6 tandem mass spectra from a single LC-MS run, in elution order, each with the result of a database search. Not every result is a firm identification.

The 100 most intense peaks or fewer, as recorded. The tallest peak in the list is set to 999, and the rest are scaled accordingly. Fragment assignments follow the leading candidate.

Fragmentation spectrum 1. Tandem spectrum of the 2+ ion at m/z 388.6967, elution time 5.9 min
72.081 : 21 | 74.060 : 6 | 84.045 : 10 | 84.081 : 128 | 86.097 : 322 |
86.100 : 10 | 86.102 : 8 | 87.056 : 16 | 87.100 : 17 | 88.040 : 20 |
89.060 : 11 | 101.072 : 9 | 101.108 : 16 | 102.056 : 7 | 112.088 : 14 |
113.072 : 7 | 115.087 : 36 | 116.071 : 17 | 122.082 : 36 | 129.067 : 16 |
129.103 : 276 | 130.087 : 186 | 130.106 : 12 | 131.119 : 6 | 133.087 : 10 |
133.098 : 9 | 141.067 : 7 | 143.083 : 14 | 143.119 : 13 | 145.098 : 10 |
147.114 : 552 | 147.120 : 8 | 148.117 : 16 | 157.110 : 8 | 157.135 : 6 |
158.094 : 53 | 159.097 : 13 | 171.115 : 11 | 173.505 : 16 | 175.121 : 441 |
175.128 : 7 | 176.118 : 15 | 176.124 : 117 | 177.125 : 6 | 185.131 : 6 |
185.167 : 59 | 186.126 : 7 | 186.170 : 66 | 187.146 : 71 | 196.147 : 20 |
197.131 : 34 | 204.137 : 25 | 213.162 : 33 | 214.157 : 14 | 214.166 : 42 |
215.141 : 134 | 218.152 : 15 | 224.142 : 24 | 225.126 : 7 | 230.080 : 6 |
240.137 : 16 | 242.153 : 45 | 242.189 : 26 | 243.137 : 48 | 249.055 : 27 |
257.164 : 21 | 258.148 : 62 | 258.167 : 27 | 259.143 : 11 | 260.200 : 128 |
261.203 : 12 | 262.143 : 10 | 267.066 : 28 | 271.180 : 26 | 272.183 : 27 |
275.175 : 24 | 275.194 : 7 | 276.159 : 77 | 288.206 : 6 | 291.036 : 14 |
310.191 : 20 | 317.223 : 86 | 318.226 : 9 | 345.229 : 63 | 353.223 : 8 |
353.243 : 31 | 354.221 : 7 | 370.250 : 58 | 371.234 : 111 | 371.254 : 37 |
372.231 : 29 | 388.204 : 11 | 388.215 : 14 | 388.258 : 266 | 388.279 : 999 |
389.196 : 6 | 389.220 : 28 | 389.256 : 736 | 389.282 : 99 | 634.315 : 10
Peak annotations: 147.114 = y(1), 218.152 = y(2), 634.315 = y(6), 143.083 = b(2), 129.103 = y(1)-H2O, 130.087 = y(1)-NH3, 115.087 = a(2), 186.126 = a(3), 74.060 = imm T, 84.045 = imm E-H2O, 84.081 = imm K-NH3, 88.040 = imm D, 101.108 = imm K, 102.056 = imm E, 130.106 = y(1)-H2O isotope, 148.117 = y(1) isotope
Best hit: AAAEDTAK (confidence 40%)

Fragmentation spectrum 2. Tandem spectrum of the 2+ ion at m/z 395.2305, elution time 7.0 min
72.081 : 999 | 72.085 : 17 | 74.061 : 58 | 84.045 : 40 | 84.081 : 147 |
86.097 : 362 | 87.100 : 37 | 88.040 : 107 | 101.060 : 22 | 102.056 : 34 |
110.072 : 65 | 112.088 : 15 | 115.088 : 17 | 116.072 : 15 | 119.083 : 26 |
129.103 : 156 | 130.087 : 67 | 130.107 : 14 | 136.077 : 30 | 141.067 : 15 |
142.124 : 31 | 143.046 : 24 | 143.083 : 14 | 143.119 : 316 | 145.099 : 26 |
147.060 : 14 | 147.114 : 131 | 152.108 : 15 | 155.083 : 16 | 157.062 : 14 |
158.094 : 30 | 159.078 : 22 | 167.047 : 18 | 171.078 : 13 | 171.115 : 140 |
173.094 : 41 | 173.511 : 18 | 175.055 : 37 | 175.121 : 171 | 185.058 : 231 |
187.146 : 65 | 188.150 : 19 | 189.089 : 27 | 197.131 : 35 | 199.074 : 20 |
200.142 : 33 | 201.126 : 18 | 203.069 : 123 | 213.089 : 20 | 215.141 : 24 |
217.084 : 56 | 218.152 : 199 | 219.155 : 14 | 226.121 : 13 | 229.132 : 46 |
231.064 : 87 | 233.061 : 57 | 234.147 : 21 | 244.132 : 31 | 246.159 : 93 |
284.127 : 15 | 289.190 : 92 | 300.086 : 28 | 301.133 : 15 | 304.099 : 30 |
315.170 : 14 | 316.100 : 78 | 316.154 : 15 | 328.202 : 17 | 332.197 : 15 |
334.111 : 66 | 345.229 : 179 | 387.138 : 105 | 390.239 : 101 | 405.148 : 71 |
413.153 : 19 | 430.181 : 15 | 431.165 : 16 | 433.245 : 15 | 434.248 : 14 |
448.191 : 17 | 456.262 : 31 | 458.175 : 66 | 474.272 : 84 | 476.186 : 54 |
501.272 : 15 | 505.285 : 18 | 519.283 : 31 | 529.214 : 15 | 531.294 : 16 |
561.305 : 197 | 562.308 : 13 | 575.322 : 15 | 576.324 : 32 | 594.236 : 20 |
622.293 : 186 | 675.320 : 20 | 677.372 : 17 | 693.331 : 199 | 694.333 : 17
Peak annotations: 147.114 = y(1), 218.152 = y(2), 332.197 = y(3), 433.245 = y(4), 575.322 = y(6), 215.141 = b(2), 129.103 = y(1)-H2O, 130.087 = y(1)-NH3, 200.142 = y(2)-H2O, 201.126 = y(2)-NH3, 315.170 = y(3)-NH3, 244.132 = y(5)-NH3++, 197.131 = b(2)-H2O, 187.146 = a(2), 74.061 = imm T, 84.081 = imm K-NH3, 86.097 = imm L/I, 87.100 = imm L/I isotope, 130.107 = y(1)-H2O isotope, 188.150 = a(2) isotope, 219.155 = y(2) isotope
Best hit: LTAATNAK (confidence 98%)
Intensity explained: 22%; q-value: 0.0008; Order taken from the database: L1-T2

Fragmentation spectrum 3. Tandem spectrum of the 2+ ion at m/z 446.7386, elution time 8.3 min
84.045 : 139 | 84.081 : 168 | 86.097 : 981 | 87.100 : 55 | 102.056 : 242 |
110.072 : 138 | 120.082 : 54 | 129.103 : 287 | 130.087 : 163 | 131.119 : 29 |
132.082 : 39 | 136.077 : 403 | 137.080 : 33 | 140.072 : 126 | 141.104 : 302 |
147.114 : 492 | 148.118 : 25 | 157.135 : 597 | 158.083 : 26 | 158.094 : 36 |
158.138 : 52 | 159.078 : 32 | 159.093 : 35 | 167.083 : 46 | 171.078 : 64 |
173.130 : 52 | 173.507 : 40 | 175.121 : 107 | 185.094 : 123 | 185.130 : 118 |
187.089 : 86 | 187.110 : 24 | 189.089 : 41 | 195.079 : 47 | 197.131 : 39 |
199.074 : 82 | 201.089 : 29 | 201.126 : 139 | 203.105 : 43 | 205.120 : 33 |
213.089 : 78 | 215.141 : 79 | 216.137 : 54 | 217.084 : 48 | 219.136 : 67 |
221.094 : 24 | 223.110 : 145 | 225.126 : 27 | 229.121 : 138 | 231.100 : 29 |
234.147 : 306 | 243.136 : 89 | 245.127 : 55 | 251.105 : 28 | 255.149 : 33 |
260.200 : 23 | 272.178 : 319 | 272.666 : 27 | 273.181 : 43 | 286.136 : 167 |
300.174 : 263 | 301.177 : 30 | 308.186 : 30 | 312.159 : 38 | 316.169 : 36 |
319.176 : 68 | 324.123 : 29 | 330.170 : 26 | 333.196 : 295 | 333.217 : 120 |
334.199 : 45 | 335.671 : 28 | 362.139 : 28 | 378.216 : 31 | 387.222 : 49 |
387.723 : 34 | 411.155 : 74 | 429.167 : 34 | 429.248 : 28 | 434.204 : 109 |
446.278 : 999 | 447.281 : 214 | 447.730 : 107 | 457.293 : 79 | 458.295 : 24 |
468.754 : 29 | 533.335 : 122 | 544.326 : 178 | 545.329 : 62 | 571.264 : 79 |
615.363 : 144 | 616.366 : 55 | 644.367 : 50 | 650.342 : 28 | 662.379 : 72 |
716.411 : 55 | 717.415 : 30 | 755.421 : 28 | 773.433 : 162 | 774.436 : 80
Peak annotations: 147.114 = y(1), 234.147 = y(2), 333.217 = y(3), 533.335 = y(5), 662.379 = y(6), 231.100 = b(2), 129.103 = y(1)-H2O, 130.087 = y(1)-NH3, 216.137 = y(2)-H2O, 215.141 = y(4)-NH3++, 644.367 = y(6)-H2O, 213.089 = b(2)-H2O, 429.167 = b(4)-H2O, 102.056 = a(1), 203.105 = a(2), 312.159 = int. ESL-H2O, 330.170 = int. ESL, 84.045 = imm E-H2O, 84.081 = imm K-NH3, 86.097 = imm L/I, 87.100 = imm L/I isotope, 148.118 = y(1) isotope
Best hit: ETESLVSK (confidence 99%)
Intensity explained: 32%; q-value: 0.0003; Species: Saccharomyces cerevisiae; Order taken from the database: E1-T2, S4-L5
Likely interfering peptide: AIESYGTASGKPR, charge 3, m/z 446.24; its peaks: 175.121 = y(1), 185.130 = b(2), 457.293 = y(4), 544.326 = y(5), 615.363 = y(6), 716.411 = y(7), 773.433 = y(8)

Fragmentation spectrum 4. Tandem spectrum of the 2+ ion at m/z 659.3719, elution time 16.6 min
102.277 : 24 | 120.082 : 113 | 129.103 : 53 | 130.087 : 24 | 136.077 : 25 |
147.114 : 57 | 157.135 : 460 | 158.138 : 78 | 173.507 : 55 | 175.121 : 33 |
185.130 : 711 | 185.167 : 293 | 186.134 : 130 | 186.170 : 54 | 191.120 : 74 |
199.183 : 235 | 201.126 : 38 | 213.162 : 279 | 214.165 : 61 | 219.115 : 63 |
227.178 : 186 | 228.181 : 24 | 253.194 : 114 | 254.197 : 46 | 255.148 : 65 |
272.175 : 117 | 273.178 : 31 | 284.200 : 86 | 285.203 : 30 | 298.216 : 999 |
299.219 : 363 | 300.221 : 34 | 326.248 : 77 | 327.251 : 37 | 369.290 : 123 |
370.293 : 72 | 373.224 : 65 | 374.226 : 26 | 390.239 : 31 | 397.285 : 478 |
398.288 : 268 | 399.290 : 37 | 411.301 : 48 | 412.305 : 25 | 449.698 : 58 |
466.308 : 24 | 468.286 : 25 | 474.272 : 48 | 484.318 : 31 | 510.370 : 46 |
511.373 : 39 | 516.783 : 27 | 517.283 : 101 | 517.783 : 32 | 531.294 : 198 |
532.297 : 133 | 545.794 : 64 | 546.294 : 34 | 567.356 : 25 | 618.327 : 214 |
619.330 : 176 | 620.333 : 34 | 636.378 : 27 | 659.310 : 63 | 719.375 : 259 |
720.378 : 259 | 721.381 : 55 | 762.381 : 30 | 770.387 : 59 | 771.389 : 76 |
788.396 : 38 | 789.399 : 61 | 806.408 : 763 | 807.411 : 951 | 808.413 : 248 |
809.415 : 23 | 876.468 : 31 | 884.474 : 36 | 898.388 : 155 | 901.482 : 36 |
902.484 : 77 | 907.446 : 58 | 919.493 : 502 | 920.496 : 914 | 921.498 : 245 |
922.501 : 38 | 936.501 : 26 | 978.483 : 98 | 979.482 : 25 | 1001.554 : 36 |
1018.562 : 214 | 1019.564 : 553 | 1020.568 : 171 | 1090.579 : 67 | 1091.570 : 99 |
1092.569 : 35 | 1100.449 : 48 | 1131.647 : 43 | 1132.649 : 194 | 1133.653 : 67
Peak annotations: 147.114 = y(1), 907.446 = y(8), 978.483 = y(9), 1091.570 = y(10), 227.178 = b(2), 411.301 = b(4), 129.103 = y(1)-H2O, 130.087 = y(1)-NH3, 199.183 = a(2), 228.181 = b(2) isotope, 412.305 = b(4) isotope, 979.482 = y(9) isotope, 1092.569 = y(10) isotope
Best hit: ILIANTTLDTDK (confidence 90%)
Intensity explained: 7%; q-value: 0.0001; Species: Saccharomyces cerevisiae; Order taken from the database: N5-D11

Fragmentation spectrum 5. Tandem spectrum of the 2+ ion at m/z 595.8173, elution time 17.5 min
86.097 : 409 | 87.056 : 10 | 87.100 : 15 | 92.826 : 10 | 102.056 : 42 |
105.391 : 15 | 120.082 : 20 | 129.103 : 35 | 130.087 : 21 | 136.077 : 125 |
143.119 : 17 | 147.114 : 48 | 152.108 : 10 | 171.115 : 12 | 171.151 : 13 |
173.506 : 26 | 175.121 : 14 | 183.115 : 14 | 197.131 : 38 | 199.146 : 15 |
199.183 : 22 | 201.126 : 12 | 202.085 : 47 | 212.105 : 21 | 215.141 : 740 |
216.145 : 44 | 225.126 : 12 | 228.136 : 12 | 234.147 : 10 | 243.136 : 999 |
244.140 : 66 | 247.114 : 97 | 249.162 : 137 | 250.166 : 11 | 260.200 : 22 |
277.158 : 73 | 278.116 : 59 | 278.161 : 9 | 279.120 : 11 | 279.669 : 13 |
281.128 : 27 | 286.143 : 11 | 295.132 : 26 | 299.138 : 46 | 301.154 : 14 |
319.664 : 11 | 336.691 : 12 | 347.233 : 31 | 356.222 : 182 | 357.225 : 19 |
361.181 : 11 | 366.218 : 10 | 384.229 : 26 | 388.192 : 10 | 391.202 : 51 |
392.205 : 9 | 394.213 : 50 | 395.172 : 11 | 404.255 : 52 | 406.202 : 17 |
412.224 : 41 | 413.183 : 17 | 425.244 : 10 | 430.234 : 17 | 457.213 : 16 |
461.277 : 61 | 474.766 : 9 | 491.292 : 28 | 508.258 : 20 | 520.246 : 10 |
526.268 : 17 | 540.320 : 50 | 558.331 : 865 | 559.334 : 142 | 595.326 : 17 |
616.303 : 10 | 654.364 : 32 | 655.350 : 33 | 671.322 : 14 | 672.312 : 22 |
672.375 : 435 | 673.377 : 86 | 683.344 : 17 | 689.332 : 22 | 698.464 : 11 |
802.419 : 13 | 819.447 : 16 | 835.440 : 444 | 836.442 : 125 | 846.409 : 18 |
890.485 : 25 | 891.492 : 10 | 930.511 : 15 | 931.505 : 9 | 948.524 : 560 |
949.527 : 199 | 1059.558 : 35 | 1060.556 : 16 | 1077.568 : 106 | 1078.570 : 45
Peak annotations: 147.114 = y(1), 819.447 = y(7), 890.485 = y(8), 202.085 = b(2), 301.154 = b(3), 129.103 = y(1)-H2O, 130.087 = y(1)-NH3, 802.419 = y(7)-NH3, 86.097 = imm L/I, 87.056 = imm N, 87.100 = imm L/I isotope, 891.492 = y(8) isotope
Best hit: SNVASWIQGTK (confidence 90%)
Intensity explained: 9%; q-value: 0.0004; Species: Saccharomyces cerevisiae; Order taken from the database: S1-N2, S5-T10

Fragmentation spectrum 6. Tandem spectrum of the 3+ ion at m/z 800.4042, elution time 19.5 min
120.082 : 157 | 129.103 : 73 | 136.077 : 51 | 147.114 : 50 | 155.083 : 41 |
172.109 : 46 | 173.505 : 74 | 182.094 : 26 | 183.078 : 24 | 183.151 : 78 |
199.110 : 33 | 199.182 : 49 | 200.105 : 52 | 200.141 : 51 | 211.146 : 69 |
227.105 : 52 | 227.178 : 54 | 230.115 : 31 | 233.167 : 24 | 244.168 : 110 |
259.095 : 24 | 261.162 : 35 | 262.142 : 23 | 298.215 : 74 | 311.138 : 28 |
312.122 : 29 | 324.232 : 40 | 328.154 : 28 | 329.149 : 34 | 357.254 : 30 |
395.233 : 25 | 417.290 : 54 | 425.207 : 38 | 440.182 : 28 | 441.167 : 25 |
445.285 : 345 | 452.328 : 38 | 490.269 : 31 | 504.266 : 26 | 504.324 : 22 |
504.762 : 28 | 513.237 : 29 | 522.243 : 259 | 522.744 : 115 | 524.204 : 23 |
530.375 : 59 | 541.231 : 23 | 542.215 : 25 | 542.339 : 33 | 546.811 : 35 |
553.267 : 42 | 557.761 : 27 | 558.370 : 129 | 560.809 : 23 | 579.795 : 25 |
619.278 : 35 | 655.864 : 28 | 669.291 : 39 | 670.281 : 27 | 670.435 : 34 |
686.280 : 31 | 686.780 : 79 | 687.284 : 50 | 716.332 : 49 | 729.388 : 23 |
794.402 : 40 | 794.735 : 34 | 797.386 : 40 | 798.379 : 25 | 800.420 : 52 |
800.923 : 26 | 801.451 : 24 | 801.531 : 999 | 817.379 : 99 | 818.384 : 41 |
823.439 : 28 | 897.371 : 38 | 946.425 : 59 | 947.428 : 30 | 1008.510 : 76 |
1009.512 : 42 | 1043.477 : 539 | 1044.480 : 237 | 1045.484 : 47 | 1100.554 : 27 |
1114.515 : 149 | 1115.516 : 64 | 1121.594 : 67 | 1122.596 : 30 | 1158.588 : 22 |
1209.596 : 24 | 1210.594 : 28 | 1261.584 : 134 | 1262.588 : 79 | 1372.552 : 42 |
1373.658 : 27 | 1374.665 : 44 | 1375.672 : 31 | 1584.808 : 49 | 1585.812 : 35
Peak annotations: 147.114 = y(1), 262.142 = y(2), 425.207 = y(3), 553.267 = y(4), 716.332 = y(5), 817.379 = y(6), 946.425 = y(7), 1043.477 = y(8), 522.243 = y(8)++, 1114.515 = y(9), 557.761 = y(9)++, 1261.584 = y(10), 1374.665 = y(11), 1584.808 = y(13), 1100.554 = y(18)++, 200.105 = b(2), 329.149 = b(3), 129.103 = y(1)-H2O, 513.237 = y(8)-H2O++, 182.094 = b(2)-H2O, 183.078 = b(2)-NH3, 311.138 = b(3)-H2O, 312.122 = b(3)-NH3, 440.182 = b(4)-H2O, 441.167 = b(4)-NH3, 541.231 = b(5)-H2O, 542.215 = b(5)-NH3, 669.291 = b(6)-H2O, 797.386 = b(7)-H2O, 1008.510 = b(9)-NH3, 504.266 = b(9)-H2O++, 504.762 = b(9)-NH3++, 1121.594 = b(10)-NH3, 560.809 = b(10)-H2O++, 172.109 = a(2), 794.402 = precursor-H2O+++, 183.151 = int. PI-CO, 199.110 = int. PE-CO, 199.182 = int. II-CO, 211.146 = int. PI, 227.105 = int. PE, 227.178 = int. II, 230.115 = int. TQ, 233.167 = int. IF-CO, 259.095 = int. EE, 261.162 = int. IF, 324.232 = int. PII, 328.154 = int. PET, 445.285 = int. IIFA, 452.328 = int. KPII, 542.339 = int. PIIFA, 619.278 = int. PETYQ, 120.082 = imm F, 136.077 = imm Y, 522.744 = y(8)++ isotope, 794.735 = precursor-H2O+++ isotope, 818.384 = y(6) isotope, 947.428 = y(7) isotope, 1009.512 = b(9)-NH3 isotope, 1044.480 = y(8) isotope, 1045.484 = y(8) 2nd isotope, 1115.516 = y(9) isotope, 1122.596 = b(10)-NH3 isotope, 1262.588 = y(10) isotope, 1375.672 = y(11) isotope, 1585.812 = y(13) isotope
Best hit: QAEETQKPIIFAPETYQYDK (confidence 99%)
Intensity explained: 64%; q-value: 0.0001; Species: Saccharomyces cerevisiae; Order taken from the database: Q1-A2, E4-K7, P8-I9

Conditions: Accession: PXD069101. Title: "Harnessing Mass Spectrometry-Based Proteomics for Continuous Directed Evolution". Taxon: Saccharomyces cerevisiae. Yeast OrthoRep populations carrying the Arabidopsis methionine synthases AtMS1 or AtMS2 were continuously evolved under rising selenomethionine in methionine-free medium. Label-free untargeted proteomics compared evolved with unevolved (starter) populations of each enzyme to assess target enzyme abundance and host methionine metabolic adaptation. Sample conditions: method: nano C18 LC, Orbitrap Fusion DDA, label-free. The peptides result from digestion with trypsin. Fragmentation type: HCD.